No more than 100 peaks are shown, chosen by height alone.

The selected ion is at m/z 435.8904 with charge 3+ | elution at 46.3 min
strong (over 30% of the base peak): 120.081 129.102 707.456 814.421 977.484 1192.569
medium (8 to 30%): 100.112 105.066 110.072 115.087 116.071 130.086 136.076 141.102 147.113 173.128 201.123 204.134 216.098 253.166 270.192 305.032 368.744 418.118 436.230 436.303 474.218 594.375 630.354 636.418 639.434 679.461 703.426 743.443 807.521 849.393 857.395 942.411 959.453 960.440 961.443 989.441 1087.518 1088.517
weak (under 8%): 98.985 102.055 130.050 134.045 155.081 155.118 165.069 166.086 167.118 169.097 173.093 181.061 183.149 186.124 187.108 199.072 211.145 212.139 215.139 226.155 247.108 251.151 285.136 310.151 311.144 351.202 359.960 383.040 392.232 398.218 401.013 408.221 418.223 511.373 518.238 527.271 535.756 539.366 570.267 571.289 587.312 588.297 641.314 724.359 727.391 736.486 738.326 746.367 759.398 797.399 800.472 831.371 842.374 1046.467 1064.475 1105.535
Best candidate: LSQYSRYGFGK
Confidence in the match: secure
PTMs: none | Intensity explained: 35% | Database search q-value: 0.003 | Source protein: Ameloblastin (AMBN, Q9NP70) | Protein's organism: Homo sapiens | Order not fixed by the main ion series: none
What each peak is: y8 977.48, y7 814.42, y10 1192.57, y1-H2O 129.10, F immonium 120.08, b2 201.12, Y immonium 136.08, y2 204.13, a2 173.13, y1-NH3 130.09, y1 147.11, y2-H2O 186.12, y5 571.29, y9 1105.54, y6 727.39, y7-NH3 797.40, y4 408.22, y2-NH3 187.11, internal YSRY 570.27, y3 351.20

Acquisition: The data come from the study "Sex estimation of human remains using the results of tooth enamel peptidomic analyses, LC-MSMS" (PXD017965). Source species: Homo sapiens. Enamel etched with 1.5 M HCl (three 4-min or one 10-min incubation), dried, desalted on SDB-XC StageTips; nanoLC on 50 cm C18 column, Q Exactive Plus, data-dependent HCD MS/MS. The sample: material: tooth enamel (archaeological remains). There was no protease digestion in this experiment.